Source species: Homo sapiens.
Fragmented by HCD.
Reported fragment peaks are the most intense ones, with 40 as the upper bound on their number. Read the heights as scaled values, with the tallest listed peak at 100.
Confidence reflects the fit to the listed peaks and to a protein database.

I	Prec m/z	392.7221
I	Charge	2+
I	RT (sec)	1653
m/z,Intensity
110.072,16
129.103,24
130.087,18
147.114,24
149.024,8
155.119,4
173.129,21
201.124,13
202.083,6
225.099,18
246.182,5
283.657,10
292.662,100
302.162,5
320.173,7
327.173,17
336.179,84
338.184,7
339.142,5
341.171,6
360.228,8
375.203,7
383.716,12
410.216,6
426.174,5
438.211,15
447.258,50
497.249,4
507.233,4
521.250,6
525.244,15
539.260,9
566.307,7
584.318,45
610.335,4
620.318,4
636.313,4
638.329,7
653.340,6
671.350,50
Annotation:
147.114  y1 +K
246.182  y2 +V
360.228  y3 +N
447.258  y4 +S
584.318  y5 +H
292.662  y5²⁺
671.350  y6 +S
336.179  y6²⁺
201.124  b2 +LS
338.184  b3 +H
539.260  b5 +SN
638.329  b6 +V
129.103  y1-H2O
130.087  y1-NH3
566.307  y5-H2O
283.657  y5-H2O²⁺
653.340  y6-H2O
327.173  y6-H2O²⁺
320.173  b3-H2O
521.250  b5-H2O
620.318  b6-H2O
173.129  a2
610.335  a6
383.716  parent-H2O²⁺
202.083  internal-SN
225.099  internal-SH
339.142  internal-HSN
426.174  internal-SHSN
438.211  internal-HSNV
110.072  imm(H)
Peptide: LSHSNVK 99%
Mods: none; Formula: C33H57N11O11; Theoretical neutral mass: 783.4239 Da; Error: +7.3 ppm; Matched intensity: 91%; Protein: Guanylate-binding protein 2 (GBP2, P32456); Location: 272-278